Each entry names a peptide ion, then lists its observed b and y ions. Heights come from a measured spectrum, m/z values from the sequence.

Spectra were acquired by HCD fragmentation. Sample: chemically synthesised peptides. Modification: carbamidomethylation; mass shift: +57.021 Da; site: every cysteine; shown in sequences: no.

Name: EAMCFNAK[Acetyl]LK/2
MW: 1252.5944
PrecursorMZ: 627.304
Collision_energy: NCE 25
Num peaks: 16
147.113 190 y1
201.087 340 b2
260.197 180 y2
332.127 110 b3
430.302 160 y3
461.744 549 y7++
492.158 70 b4
501.340 220 y4
527.265 989 y8++
562.783 70 y9++
615.382 579 y5
762.451 999 y6
922.482 939 y7
994.412 10 b8
1053.522 290 y8
1107.496 10 b9

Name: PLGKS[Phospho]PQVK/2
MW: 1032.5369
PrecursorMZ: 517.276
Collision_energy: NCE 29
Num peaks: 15
147.113 290 y1
211.144 390 b2
246.181 150 y2
268.166 70 b3
394.689 60 b7++
396.261 140 b4
412.207 160 y7++
444.223 70 b8++
471.293 609 y4
638.291 110 y5
766.386 70 y6
788.370 80 b7
823.407 999 y7
887.439 80 b8
936.491 380 y8

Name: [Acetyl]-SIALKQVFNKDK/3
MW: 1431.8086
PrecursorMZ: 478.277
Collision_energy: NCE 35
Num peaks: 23
147.113 490 y1
252.642 20 y4++
262.140 669 y2
314.171 839 b3
326.177 130 y5++
342.208 10 b6++
375.711 20 y6++
390.235 330 y3
427.255 250 b4
439.740 60 y7++
503.788 749 y8++
504.278 879 y4
555.350 60 b5
560.330 430 y9++
595.848 999 y10++
651.346 659 y5
683.409 180 b6
750.414 430 y6
782.477 60 b7
878.473 480 y7
929.545 30 b8
1006.568 210 y8
1119.652 30 y9

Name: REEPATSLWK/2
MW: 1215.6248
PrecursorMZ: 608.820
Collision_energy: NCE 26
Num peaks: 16
147.113 330 y1
286.151 10 b2
333.192 509 y2
415.194 160 b3
446.276 70 y3
533.308 70 y4
535.767 90 b9++
583.283 40 b5
634.356 30 y5
684.331 60 b6
771.363 200 b7
802.446 120 y7
884.447 999 b8
931.488 10 y8
1060.531 10 y9
1070.526 519 b9

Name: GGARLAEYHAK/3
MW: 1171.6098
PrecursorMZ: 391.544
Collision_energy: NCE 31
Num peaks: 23
115.050 280 b2
147.113 310 y1
171.598 130 b4++
178.108 250 y3++
218.150 629 y2
228.140 80 b5++
259.640 450 y4++
263.658 80 b6++
324.161 60 y5++
342.188 759 b4
355.209 879 y3
455.272 370 b5
478.241 90 b9++
494.272 270 y8++
518.272 749 y4
526.310 609 b6
529.791 999 y9++
558.301 679 y10++
647.315 490 y5
655.352 809 b7
718.352 190 y6
818.416 290 b8
831.436 40 y7

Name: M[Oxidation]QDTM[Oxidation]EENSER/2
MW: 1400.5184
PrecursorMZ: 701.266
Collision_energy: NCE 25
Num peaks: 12
175.119 182 y1
276.101 818 b2
391.128 272 b3
391.194 363 y3
492.176 272 b4
505.237 363 y4
634.279 363 y5
763.322 363 y6
897.296 91 b7
910.357 363 y7
1011.405 545 y8
1126.432 999 y9

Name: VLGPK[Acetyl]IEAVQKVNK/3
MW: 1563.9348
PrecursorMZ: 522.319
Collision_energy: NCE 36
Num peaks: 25
147.113 190 y1
213.160 500 b2
261.156 559 y2
269.173 30 b5++
270.181 90 b3
308.692 20 y5++
358.227 30 y6++
360.224 370 y3
393.745 70 y7++
458.267 30 y8++
488.319 450 y4
514.809 140 y9++
537.340 70 b5
539.319 20 b10++
599.861 180 y10++
616.378 519 y5
648.388 579 y11++
676.898 569 y12++
715.446 320 y6
733.440 80 y13++
786.483 519 y7
850.503 20 b8
915.526 999 y8
1028.610 759 y9
1198.715 200 y10

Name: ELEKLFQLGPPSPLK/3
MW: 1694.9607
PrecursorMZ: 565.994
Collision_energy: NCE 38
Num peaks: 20
147.113 250 y1
243.134 70 b2
260.197 110 y2
271.171 30 y5++
319.697 330 y6++
348.208 10 y7++
357.250 949 y3
372.177 30 b3
444.282 190 y4
501.287 30 b8++
541.334 729 y5
613.356 70 b5
638.387 999 y6
695.409 769 y7
760.424 100 b6
808.493 210 y8
888.483 40 b7
936.551 20 y9
1083.620 30 y10
1196.704 20 y11

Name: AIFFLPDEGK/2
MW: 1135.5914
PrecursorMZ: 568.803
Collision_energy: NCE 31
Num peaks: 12
185.128 340 b2
204.134 50 y2
329.674 30 y6++
332.197 200 b3
333.177 100 y3
448.204 40 y4
476.742 30 y8++
479.265 70 b4
545.257 999 y5
658.341 460 y6
805.409 320 y7
952.477 480 y8